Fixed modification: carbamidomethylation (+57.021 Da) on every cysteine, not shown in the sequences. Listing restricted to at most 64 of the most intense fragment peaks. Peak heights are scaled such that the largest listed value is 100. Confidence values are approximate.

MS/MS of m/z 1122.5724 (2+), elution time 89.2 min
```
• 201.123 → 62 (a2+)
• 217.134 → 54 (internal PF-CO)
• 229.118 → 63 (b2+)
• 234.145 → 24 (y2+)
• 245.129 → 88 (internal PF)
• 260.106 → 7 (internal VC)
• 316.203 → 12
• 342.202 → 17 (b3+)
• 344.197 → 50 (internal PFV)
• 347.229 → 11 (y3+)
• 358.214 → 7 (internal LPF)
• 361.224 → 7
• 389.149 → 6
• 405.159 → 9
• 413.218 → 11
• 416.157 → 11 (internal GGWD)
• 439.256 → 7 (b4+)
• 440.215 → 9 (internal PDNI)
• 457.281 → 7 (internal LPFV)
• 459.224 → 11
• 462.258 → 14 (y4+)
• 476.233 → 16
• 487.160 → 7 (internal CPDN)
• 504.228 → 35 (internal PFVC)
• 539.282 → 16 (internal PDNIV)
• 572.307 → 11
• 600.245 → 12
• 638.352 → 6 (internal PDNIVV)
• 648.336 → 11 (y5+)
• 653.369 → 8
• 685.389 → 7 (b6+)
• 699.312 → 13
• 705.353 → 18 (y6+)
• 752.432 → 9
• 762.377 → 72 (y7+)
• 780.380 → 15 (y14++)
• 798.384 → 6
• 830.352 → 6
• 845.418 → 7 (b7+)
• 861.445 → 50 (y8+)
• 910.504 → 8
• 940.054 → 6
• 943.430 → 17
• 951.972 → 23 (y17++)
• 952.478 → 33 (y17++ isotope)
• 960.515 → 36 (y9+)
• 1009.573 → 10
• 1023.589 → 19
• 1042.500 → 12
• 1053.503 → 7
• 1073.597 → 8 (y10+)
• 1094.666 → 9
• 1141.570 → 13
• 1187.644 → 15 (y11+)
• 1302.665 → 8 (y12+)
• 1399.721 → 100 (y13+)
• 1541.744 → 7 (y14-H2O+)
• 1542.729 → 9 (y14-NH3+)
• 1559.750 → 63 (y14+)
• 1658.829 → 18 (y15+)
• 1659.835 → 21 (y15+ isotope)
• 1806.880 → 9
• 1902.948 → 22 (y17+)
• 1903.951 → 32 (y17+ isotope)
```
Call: DILPFVCPDNIVVGGWDISK [high, 99%]
Monoisotopic mass: 2243.1296 Da; Error: +0.3 ppm; Bond coverage: 17 of 19; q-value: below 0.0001; Precursor neutral mass: 2243.130 Da; Order not fixed by the main ion series: D1-I2, S19-K20

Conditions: The sample under study is from Entamoeba histolytica HM-1:IMSS. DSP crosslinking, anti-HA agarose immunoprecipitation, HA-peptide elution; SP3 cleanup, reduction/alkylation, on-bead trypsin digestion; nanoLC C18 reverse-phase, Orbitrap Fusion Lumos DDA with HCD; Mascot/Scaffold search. Recorded for this sample: strain: HM-1:IMSS; material: trophozoites; genotype: HA-EhRacM overexpression; treatment: DSP crosslinking; medium: BIS medium; extract: anti-HA co-immunoprecipitation eluate. The protease used was trypsin. The mass spectrometer used for acquisition was Orbitrap Fusion Lumos.